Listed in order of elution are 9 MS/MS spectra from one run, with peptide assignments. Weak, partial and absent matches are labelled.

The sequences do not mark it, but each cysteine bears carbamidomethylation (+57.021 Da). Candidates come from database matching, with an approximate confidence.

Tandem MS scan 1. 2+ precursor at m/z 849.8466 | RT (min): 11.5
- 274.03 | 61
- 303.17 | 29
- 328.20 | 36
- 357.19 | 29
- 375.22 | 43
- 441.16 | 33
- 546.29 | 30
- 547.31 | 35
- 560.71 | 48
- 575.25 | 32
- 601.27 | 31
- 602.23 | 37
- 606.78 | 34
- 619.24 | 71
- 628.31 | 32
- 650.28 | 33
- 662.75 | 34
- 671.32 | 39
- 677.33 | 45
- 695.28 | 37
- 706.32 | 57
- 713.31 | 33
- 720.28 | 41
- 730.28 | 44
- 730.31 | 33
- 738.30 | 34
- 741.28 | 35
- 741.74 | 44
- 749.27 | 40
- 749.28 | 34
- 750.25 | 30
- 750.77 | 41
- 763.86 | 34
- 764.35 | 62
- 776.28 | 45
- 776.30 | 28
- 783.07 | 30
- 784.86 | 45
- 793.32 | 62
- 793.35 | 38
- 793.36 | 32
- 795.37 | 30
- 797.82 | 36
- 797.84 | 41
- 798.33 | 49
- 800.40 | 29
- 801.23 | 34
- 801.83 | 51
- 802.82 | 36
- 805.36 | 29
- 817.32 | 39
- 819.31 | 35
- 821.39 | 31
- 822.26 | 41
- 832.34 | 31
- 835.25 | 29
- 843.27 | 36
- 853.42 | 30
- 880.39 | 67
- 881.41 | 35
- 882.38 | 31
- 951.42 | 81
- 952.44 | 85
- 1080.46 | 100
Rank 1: LCTEDEASSCATAQR
Confidence: firm, 99%
Fragment matches: 357.19 -> y3-NH3, 546.29 -> y5, 619.24 -> b5, 706.32 -> y6, 713.31 -> y13++, 730.28 -> b6-H2O, 793.32 -> y14++, 793.36 -> y7, 819.31 -> b7, 880.39 -> y8, 951.42 -> y9, 1080.46 -> y10

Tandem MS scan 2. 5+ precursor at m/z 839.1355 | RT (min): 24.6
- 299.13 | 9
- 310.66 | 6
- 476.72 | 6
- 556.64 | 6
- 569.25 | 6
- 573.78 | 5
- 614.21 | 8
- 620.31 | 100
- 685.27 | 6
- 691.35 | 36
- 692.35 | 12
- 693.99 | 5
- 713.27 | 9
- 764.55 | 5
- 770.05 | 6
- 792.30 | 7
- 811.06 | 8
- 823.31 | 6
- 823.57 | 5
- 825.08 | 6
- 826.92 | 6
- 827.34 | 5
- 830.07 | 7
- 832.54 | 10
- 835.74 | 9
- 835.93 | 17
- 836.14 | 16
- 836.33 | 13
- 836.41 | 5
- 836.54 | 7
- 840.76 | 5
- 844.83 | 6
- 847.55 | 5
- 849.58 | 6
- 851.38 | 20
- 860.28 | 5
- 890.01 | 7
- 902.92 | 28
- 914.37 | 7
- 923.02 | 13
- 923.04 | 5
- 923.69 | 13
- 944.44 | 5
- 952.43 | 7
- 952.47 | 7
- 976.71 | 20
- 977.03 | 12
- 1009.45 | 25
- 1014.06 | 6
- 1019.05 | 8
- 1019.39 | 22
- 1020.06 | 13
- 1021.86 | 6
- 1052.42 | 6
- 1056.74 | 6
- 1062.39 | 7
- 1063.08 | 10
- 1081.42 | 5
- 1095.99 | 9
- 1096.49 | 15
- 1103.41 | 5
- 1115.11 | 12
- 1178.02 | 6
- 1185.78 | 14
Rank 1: HGEQCQEDCGCVHGLCDNRPGSGGVCQQGTCAPGFSGR
Confidence: good, 90%
Fragment matches: 299.13 -> int(PGSG), 310.66 -> y6++, 476.72 -> y9++, 569.25 -> y11++, 620.31 -> y6, 691.35 -> y7, 835.74 -> p-NH3^5, 851.38 -> y8, 890.01 -> b24+++, 923.02 -> b25+++, 952.43 -> y9, 1009.45 -> y10, 1019.05 -> b27+++, 1019.39 -> b27+++ 13C, 1021.86 -> b17++

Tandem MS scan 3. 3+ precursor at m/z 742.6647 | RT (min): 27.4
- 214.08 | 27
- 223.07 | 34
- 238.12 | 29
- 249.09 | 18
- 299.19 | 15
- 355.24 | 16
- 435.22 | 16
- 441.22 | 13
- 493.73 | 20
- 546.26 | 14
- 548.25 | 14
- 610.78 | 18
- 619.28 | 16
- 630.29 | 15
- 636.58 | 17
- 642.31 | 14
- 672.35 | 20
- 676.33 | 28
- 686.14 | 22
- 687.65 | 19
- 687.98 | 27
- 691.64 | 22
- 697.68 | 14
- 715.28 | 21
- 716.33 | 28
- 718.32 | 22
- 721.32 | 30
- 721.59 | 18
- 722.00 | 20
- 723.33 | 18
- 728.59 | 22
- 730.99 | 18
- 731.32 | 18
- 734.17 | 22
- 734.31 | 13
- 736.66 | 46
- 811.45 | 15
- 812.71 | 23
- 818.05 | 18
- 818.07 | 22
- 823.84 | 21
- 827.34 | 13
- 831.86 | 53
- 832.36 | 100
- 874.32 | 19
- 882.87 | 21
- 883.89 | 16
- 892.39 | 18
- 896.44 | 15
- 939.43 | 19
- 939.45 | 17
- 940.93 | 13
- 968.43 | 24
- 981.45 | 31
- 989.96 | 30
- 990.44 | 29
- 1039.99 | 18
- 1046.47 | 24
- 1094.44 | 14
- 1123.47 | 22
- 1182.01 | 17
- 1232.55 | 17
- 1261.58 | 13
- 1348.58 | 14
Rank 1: M[Oxidation]TTLTPAYHAENYSPEDNR
Confidence: good, 90%
Fragment matches: 249.09 -> b2, 546.26 -> b5-H2O, 630.29 -> y5, 736.66 -> p-H2O+++, 831.86 -> y14++, 832.36 -> y14++ 13C, 1039.99 -> y18++, 1123.47 -> y9, 1232.55 -> b11

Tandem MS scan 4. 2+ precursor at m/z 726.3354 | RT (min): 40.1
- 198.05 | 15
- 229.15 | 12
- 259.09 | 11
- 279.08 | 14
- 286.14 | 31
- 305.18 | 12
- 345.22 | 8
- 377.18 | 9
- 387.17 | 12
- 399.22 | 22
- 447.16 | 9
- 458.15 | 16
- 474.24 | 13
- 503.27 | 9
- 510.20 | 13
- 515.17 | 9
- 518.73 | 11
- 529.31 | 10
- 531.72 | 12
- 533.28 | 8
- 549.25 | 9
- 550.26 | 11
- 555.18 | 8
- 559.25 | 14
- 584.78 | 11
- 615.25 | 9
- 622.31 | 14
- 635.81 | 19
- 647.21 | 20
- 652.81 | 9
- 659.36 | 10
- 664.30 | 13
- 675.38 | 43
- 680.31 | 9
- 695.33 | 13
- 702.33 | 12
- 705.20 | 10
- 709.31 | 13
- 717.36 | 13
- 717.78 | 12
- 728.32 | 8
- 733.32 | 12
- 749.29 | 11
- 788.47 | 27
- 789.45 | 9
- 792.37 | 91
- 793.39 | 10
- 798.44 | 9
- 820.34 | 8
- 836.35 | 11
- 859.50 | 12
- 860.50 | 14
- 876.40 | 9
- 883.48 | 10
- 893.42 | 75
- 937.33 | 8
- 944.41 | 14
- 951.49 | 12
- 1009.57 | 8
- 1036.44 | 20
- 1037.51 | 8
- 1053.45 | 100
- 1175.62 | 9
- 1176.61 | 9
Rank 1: DGLLCTGSDDLSAK
Confidence: good, 90%
Fragment matches: 286.14 -> b3, 305.18 -> y3, 399.22 -> b4, 533.28 -> y5, 559.25 -> b5, 792.37 -> y8, 876.40 -> y9-NH3, 893.42 -> y9, 1036.44 -> y10-NH3, 1053.45 -> y10

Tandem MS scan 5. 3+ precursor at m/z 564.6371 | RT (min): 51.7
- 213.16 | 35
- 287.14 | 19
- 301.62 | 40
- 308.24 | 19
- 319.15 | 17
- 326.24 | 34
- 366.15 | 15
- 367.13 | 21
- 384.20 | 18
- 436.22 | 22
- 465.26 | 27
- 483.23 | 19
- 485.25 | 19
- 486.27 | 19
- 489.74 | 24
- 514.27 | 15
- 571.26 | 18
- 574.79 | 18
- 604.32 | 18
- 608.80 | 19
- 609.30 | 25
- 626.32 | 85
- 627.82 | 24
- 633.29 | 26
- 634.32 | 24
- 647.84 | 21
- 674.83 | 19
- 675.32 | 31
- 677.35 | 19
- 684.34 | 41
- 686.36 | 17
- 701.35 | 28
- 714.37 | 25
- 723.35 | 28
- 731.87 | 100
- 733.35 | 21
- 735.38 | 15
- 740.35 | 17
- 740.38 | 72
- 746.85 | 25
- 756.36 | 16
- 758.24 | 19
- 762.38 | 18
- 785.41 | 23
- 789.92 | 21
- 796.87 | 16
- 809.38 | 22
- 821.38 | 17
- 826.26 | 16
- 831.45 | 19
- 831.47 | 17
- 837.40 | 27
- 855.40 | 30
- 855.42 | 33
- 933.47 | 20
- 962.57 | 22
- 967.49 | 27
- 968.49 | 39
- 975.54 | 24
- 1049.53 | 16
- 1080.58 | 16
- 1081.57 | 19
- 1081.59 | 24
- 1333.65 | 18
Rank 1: LVLDGNLLNNHGLGDK
Confidence: good, 90%
Fragment matches: 213.16 -> b2, 319.15 -> y3, 326.24 -> b3, 366.15 -> int(NNH), 609.30 -> y6-NH3, 626.32 -> y6, 674.83 -> y13-H2O++, 675.32 -> y13-NH3++, 723.35 -> y7-NH3, 731.87 -> y14-NH3++, 740.38 -> y7, 789.92 -> y15++, 837.40 -> y8-NH3, 967.49 -> y9, 1080.58 -> y10

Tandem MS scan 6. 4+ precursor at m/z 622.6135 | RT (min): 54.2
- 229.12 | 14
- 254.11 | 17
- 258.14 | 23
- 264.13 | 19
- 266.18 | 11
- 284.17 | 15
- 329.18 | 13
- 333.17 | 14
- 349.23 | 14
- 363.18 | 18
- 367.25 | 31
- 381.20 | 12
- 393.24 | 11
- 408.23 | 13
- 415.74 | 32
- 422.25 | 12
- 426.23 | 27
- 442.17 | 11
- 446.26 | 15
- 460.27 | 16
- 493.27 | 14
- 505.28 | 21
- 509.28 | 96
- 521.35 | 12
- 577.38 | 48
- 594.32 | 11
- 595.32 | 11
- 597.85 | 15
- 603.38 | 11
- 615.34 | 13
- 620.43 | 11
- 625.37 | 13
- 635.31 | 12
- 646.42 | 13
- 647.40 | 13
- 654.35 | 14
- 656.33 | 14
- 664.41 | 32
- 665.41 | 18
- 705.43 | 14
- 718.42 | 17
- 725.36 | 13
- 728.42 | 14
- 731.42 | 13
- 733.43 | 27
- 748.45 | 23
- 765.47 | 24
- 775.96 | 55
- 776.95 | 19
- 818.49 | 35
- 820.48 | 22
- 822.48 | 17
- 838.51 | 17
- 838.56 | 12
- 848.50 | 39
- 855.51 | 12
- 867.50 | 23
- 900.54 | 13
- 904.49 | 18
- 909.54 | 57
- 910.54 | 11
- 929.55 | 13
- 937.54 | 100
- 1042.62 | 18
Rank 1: RPIPISTTAPPVQTPLPVIPHQK
Confidence: good, 90%
Fragment matches: 258.14 -> y2-NH3, 329.18 -> int(VQT), 349.23 -> b3-H2O, 363.18 -> int(PHQ), 367.25 -> b3, 426.23 -> int(PVQT), 460.27 -> b9-H2O++, 509.28 -> y4, 577.38 -> b5, 646.42 -> b6-H2O, 664.41 -> b6, 718.42 -> y13-H2O++, 765.47 -> b7, 775.96 -> y14++, 818.49 -> y7, 848.50 -> b8-H2O, 937.54 -> b9

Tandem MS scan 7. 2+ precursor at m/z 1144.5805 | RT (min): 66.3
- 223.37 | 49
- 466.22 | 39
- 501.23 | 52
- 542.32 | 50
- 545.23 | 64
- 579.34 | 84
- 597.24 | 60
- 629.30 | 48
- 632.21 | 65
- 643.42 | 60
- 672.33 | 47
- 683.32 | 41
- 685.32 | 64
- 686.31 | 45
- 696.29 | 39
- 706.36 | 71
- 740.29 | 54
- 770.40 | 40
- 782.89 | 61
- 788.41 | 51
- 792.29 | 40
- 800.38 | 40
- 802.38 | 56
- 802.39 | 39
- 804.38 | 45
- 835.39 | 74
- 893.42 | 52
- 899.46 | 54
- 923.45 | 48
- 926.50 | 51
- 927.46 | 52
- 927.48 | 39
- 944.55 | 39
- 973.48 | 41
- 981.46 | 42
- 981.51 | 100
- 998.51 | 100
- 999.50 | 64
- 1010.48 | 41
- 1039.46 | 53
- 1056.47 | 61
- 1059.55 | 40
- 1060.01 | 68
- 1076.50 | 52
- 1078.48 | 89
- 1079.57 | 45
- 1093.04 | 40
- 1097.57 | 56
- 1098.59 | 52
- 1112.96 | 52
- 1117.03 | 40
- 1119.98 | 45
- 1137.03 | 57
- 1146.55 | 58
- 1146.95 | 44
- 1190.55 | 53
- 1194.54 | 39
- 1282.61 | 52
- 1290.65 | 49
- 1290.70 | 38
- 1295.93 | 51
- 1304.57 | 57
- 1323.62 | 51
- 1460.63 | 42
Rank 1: VAVGQDDLTVVLNEEGICTQK
Confidence: good, 90%
Fragment matches: 685.32 -> b7, 706.36 -> y6, 835.39 -> y7, 899.46 -> b9, 981.46 -> y17++, 998.51 -> b10, 1078.48 -> y9, 1079.57 -> b11-H2O, 1097.57 -> b11, 1290.65 -> y11

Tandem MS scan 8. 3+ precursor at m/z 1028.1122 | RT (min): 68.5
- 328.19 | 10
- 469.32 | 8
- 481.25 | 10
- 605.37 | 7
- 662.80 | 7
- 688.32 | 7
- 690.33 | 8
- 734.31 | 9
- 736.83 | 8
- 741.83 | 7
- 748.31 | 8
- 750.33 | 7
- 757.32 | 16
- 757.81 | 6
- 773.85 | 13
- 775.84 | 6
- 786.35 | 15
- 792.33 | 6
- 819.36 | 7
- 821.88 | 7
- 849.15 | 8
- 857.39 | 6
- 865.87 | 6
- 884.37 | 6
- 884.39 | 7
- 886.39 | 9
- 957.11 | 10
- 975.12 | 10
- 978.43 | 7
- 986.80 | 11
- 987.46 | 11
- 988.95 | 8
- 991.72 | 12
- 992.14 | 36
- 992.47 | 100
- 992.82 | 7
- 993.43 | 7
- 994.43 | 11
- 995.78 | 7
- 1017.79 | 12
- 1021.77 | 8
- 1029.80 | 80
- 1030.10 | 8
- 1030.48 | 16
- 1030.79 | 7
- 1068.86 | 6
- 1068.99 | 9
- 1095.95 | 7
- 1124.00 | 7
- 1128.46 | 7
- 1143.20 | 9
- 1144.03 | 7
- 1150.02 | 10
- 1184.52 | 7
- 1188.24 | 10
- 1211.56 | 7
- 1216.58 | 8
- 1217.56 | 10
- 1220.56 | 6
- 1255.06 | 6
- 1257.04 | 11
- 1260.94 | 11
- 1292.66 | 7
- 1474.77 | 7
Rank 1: KYCEHDFQMLFAPCCGSCGEFIIGR
Confidence: tentative, 60%
Could also be: something else - tentative, 40%
Fragment matches: 605.37 -> y5, 748.31 -> y13-NH3++, 750.33 -> b11++, 792.33 -> y14++, 865.87 -> y15++

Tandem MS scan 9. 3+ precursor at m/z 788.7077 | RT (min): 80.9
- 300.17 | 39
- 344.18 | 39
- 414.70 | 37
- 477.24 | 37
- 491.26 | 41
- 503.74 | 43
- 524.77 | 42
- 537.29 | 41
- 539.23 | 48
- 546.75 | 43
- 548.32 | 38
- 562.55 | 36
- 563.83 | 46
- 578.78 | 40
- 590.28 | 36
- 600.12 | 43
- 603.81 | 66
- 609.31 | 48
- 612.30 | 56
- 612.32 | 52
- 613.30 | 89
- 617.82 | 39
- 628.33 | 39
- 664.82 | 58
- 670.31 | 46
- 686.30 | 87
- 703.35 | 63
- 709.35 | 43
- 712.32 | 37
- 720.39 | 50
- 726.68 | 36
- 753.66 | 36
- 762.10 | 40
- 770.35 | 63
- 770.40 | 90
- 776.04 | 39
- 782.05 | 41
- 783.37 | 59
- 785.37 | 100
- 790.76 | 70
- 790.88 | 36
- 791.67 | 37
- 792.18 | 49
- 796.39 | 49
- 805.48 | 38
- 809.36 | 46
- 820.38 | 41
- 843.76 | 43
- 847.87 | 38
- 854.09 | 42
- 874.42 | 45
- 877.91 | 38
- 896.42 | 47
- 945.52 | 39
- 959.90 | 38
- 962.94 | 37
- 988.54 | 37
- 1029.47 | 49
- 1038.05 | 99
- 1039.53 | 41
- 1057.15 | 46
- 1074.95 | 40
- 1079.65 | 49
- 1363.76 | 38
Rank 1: AAHFGQGTGPIWLNEVFCFGR
Confidence: good, 90%
Fragment matches: 539.23 -> y4, 612.30 -> b6, 686.30 -> y5, 770.35 -> b8, 785.37 -> y6, 809.36 -> b9-H2O, 896.42 -> y7-H2O

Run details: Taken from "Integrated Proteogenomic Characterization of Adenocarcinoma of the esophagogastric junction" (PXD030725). Sample: Homo sapiens. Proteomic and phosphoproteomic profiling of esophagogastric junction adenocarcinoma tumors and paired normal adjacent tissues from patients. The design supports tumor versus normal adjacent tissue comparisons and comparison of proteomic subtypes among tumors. Experimental condition: material: esophagogastric junction tissue. The digesting enzyme was trypsin. Run on autoflex.